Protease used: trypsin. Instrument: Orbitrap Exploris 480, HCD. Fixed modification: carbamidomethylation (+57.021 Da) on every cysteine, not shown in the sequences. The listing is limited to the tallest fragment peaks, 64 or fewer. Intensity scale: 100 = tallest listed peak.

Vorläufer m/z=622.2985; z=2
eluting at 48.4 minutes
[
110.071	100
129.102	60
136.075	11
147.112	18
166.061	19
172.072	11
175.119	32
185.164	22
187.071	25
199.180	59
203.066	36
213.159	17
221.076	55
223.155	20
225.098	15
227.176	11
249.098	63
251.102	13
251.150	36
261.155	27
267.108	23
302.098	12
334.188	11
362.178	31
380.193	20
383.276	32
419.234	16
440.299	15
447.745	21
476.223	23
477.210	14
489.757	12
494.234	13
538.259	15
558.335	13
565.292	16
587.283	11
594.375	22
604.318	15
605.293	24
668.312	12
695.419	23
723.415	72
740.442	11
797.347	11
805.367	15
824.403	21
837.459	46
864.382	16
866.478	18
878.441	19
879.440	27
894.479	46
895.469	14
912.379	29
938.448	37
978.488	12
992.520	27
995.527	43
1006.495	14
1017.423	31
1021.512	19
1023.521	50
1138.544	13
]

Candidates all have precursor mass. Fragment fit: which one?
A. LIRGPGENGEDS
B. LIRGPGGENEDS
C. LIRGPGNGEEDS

LIRGPGENGEDS, choice A. How many b and y ions match? 13 for A, 10 for B and 10 for C.

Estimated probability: 99%
Fragment annotation:
  723.415 b7
  199.180 a2
  221.076 y2
  1023.521 b10
  837.459 b8
  894.479 b9
  995.527 a10
  203.066 y2-H2O
  383.276 b3
  1017.423 y10
  695.419 a7
  594.375 b6
  447.745 b9++
  419.234 b8++
  440.299 b4
  1006.495 b10-NH3
  1138.544 b11
  302.098 int GED
  227.176 b2